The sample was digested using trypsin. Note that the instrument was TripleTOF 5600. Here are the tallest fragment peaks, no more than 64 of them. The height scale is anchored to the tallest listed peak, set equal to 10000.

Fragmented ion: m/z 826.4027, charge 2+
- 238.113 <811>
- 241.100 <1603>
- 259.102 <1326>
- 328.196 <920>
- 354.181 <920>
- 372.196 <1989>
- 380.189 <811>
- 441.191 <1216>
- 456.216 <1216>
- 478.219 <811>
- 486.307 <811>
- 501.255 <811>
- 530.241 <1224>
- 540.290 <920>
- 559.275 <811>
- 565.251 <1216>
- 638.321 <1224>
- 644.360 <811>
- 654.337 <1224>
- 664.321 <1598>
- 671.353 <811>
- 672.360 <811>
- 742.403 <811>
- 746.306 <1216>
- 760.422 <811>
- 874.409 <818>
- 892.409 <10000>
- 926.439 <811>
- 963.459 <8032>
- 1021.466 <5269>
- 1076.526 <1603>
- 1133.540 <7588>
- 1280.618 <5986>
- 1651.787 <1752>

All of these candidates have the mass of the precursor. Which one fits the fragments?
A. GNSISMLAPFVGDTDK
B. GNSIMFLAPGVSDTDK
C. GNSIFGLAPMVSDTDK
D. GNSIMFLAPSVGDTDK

C

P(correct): 99%
Explained peaks: b3 at 259.102; b4-H2O at 354.181; y4 at 478.219; b5-H2O at 501.255; y5 at 565.251; y6 at 664.321; b7-H2O at 671.353; b8-H2O at 742.403; y8-H2O at 874.409; y8 at 892.409; y9 at 963.459; y10 at 1076.526; y11 at 1133.540; y12 at 1280.618